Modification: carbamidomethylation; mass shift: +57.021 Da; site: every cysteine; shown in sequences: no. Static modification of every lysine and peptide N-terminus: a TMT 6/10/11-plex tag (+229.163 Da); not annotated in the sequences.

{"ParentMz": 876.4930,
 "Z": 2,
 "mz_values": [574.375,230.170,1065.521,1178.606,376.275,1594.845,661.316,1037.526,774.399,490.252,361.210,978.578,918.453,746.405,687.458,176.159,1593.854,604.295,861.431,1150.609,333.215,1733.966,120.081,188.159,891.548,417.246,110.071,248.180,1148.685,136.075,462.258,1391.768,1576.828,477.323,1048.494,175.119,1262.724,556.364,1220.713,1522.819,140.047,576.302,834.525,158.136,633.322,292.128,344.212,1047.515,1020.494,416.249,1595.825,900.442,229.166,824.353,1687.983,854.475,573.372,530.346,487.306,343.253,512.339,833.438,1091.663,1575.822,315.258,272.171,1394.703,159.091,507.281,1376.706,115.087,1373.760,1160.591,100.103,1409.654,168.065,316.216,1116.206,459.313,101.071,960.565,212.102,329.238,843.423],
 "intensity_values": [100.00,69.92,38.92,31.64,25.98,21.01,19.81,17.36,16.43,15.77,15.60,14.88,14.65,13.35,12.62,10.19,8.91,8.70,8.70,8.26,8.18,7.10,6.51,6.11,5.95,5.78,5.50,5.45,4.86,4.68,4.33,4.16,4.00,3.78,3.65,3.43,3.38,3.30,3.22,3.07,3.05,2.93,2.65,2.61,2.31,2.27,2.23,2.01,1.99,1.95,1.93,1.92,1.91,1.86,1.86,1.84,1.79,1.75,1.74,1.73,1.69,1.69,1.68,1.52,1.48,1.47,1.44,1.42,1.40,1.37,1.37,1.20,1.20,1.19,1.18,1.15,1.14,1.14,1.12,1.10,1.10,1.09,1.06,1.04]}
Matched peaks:
120.081 immonium F
230.170 tag ion
292.128 internal SGF
333.215 a_1
361.210 b_1
376.275 y_1
459.313 y_2-H2O
462.258 a_2
477.323 y_2
490.252 b_2
556.364 y_3-H2O
574.375 y_3
576.302 a_3
604.295 b_3
633.322 a_4
661.316 b_4
687.458 y_4
746.405 a_5
774.399 b_5
833.438 a_6
834.525 y_5
843.423 b_6-H2O
861.431 b_6
891.548 y_6
900.442 b_7-H2O
918.453 b_7
960.565 y_7-H2O
978.578 y_7
1037.526 a_8
1047.515 b_8-H2O
1048.494 b_8-NH3
1065.521 b_8
1091.663 y_8
1148.685 y_9
1150.609 a_9
1160.591 b_9-H2O
1178.606 b_9
1262.724 y_10
1373.760 y_11-H2O
1376.706 b_11
1391.768 y_11
Rank 1: MENGISGFIPTK
Probability correct: 99%
Modifications: only the fixed ones
Chemical formula: C73[13C]8H132N16[15N]2O22S
Error: +1.2 ppm
Bond coverage: 11 of 11
Order not shown by the fragments: none

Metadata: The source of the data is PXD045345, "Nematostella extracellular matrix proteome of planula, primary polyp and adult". Biological source: Nematostella vectensis. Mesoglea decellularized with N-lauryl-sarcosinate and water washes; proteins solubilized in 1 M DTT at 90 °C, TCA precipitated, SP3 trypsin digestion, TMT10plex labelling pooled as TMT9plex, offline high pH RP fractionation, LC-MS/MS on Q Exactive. Conditions of this sample: material: decellularized mesoglea (extracellular matrix). Proteins were proteolysed with trypsin. MS used: Q Exactive.